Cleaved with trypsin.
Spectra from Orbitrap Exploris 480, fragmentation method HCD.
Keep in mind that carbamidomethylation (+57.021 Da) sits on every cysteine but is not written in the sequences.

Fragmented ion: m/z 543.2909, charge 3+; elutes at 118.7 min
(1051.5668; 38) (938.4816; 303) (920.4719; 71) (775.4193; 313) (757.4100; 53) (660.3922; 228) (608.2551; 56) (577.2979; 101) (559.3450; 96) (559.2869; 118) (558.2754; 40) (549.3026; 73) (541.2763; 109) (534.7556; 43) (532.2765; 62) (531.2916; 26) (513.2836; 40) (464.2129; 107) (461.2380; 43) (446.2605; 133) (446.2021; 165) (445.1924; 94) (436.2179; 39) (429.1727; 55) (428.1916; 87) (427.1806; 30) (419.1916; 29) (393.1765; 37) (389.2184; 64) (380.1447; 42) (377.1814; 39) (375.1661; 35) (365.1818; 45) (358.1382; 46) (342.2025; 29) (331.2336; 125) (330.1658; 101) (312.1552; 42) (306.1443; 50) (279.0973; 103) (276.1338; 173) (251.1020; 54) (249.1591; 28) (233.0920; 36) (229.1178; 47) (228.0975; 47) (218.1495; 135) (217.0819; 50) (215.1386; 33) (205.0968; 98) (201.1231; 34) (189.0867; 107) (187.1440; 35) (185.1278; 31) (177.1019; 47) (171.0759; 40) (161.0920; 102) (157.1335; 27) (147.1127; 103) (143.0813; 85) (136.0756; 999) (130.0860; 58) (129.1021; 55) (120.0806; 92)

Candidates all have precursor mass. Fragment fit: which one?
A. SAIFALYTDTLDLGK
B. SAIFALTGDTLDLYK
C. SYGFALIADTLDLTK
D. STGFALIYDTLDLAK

D = STGFALIYDTLDLAK.

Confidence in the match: almost certain, 99%
Fragment annotation: 120.0806 = imm F; 129.1021 = y1-H2O; 130.0860 = y1-NH3; 136.0756 = imm Y; 147.1127 = y1; 157.1335 = internal AL-CO; 161.0920 = a2; 171.0759 = b2-H2O; 177.1019 = internal GF-CO; 185.1278 = internal AL; 187.1440 = internal TL-CO; 189.0867 = b2; 201.1231 = y2-NH3; 205.0968 = internal GF; 215.1386 = internal TL; 217.0819 = internal DT; 218.1495 = y2; 228.0975 = b3-H2O; 229.1178 = internal LD; 251.1020 = internal YD-CO; 276.1338 = internal GFA; 279.0973 = internal YD; 306.1443 = internal TGF; 312.1552 = internal DTL-H2O; 330.1658 = internal DTL; 331.2336 = y3; 342.2025 = internal LDL; 365.1818 = a4; 375.1661 = b4-H2O; 377.1814 = internal TGFA; 380.1447 = internal YDT; 389.2184 = internal GFAL; 393.1765 = b4; 436.2179 = a5; 445.1924 = internal DTLD; 446.2021 = b5-H2O; 446.2605 = y4; 464.2129 = b5; 549.3026 = a6; 559.2869 = b6-H2O; 559.3450 = y5; 577.2979 = b6; 660.3922 = y6; 757.4100 = y7-H2O; 775.4193 = y7; 920.4719 = y8-H2O; 938.4816 = y8; 1051.5668 = y9